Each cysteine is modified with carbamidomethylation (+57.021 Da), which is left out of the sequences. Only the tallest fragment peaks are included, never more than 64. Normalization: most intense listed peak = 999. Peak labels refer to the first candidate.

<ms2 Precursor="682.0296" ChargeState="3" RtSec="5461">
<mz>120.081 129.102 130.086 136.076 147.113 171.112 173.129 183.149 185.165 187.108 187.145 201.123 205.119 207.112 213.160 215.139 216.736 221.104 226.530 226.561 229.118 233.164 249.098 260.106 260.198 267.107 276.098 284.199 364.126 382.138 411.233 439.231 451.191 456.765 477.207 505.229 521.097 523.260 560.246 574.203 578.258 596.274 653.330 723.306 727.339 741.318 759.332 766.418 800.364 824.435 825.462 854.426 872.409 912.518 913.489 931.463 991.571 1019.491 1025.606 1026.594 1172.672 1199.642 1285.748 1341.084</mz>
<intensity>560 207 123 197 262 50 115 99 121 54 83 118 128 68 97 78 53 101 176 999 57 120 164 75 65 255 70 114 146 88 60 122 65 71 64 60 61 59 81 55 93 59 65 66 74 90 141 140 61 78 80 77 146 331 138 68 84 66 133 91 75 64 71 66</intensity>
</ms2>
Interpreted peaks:
147.113: y_1 +K
260.198: y_2 +I
187.145: y_3^2 +L
912.518: y_8
456.765: y_8^2
1025.606: y_9 +I
1172.672: y_10 +F
1285.748: y_11 +L
267.107: b_2 +EH
382.138: b_3 +D
596.274: b_5 +LT
759.332: b_6 +Y
872.409: b_7 +L
1019.491: b_8 +F
129.102: y_1-18
130.086: y_1-17
766.418: y_13-18^2
249.098: b_2-18
364.126: b_3-18
477.207: b_4-18
578.258: b_5-18
741.318: b_6-18
727.339: b_12-18^2
173.129: internal IS-28
201.123: internal IS
215.139: internal LT
229.118: internal DL
120.081: imm(F)
136.076: imm(Y)
First choice: EHDLTYLFISHDLSLIK, probability 0.99
Intensity explained: 52%
Bonds covered: 10 of 16
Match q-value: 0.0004
Measured neutral mass: 2043.067 Da

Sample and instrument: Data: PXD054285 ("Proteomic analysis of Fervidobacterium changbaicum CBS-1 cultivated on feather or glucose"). The sample derives from Fervidobacterium changbaicum. The sample: strain: CBS-1; genome: CP026721. The proteins had been digested by trypsin. Instrument used: Orbitrap Exploris 480.